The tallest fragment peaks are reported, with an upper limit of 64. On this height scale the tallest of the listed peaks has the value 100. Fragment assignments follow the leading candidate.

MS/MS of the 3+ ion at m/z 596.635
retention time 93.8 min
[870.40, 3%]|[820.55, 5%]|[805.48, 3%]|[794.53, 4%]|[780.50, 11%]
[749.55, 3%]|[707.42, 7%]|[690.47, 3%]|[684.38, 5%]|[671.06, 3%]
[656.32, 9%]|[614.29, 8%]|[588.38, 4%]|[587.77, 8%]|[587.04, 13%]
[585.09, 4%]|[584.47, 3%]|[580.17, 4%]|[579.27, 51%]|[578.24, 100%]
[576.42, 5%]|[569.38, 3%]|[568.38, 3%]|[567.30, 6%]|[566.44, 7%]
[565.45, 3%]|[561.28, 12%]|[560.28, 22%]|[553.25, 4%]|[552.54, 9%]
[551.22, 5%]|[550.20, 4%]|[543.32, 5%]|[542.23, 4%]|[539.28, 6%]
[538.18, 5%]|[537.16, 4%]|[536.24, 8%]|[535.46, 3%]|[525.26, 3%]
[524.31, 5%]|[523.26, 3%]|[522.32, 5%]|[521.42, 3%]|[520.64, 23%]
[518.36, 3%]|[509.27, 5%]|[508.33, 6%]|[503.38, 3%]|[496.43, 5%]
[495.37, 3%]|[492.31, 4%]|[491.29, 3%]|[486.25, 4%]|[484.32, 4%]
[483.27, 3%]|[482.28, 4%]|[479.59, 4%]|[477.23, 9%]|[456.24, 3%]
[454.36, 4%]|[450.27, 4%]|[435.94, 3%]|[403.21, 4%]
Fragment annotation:
y3: 477.23
y8 2+: 552.54
b13 2+: 656.32
b8: 684.38
b9: 870.40
Rank 1: VGAGTGQIWLDNVQC[+71.0371]R [about even]
Precursor neutral mass: 1786.883 Da

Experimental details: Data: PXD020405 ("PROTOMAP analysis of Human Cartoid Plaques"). The sample originates from Homo sapiens. The study compares the proteome of ruptured (ulcerated) regions of human carotid atherosclerotic plaques with stable plaque tissue from the same specimens, using the PROTOMAP approach. Experimental condition: material: carotid atherosclerotic plaque tissue; clinical group: carotid atherosclerosis; method: SDS-PAGE in-gel tryptic digest, label-free LC-MS/MS; fraction: gel band 9. Proteolytic enzyme: trypsin. The method of fragmentation was CID. MS2 resolution: low (0.5 m/z tolerance).